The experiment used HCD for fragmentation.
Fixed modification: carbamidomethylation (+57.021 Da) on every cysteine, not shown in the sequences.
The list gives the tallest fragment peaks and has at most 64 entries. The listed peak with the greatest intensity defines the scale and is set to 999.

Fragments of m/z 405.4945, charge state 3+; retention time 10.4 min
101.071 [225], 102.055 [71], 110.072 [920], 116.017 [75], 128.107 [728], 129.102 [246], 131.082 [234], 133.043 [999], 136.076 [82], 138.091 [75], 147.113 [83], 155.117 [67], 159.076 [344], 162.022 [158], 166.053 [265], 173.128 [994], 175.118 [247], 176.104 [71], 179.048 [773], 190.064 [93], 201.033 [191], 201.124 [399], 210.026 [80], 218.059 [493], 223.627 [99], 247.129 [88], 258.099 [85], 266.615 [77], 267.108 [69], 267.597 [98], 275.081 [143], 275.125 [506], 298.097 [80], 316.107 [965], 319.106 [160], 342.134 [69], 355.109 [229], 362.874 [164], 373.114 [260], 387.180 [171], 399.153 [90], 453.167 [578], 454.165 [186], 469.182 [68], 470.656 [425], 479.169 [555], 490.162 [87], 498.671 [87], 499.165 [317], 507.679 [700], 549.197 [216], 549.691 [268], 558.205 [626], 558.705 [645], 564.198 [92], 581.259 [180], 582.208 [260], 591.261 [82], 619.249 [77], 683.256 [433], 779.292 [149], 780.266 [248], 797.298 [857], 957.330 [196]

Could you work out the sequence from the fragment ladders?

The precursor at m/z 405.4945 with charge 3+ has a neutral mass of 1213.462 Da.

y ladder from the C-terminus, baseline water + proton = 19.018:
y1 179.048: +160.030 = C(+57.02)
y2 316.107: +137.059 = H
y3 453.167: +137.060 = H
y4 582.208: +129.041 = E
y5 683.256: +101.048 = T
y6 797.298: +114.042 = N
y7 957.330: +160.032 = C(+57.02)
Last y ion to whole peptide (MH+): 257.14 = a gap that may be E + K, or R + T (this step gives no order)

Combined: <257.14>CNTEHHC. These steps give only the mass of each gap.

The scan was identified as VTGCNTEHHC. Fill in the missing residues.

VTG accounts for the 257.14 gap (calc. 257.138).
The peptide's calculated mass is 1213.460 Da.

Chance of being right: 0.99
Identified fragments: imm(C(cam)) 133.043; a2 173.128; y2 316.107; imm(H) 110.072; y6 797.298; y1 179.048; y8 2+ 507.679; y9 2+ 13C 558.705; y9 2+ 558.205; y3 453.167; y7 2+ 479.169; internal-HH 275.125; internal-GC 218.059; y5 683.256; y7-NH3 2+ 470.656; b2 201.124; internal-TG 159.076; y8-NH3 2+ 499.165; y9-NH3 2+ 549.691; y4 582.208; y6-NH3 780.266; internal-TG-CO 131.082; y9-H2O 2+ 549.197; y7 957.330; internal-TGC 319.106; y6-H2O 779.292; internal-CN 275.081; internal-GC-CO 190.064; y4-H2O 564.198; y6 2+ 399.153; internal-HH-CO 247.129; y8-H2O 2+ 498.671; y2-H2O 298.097; imm(E) 102.055; y5 2+ 342.134; internal-EH 267.108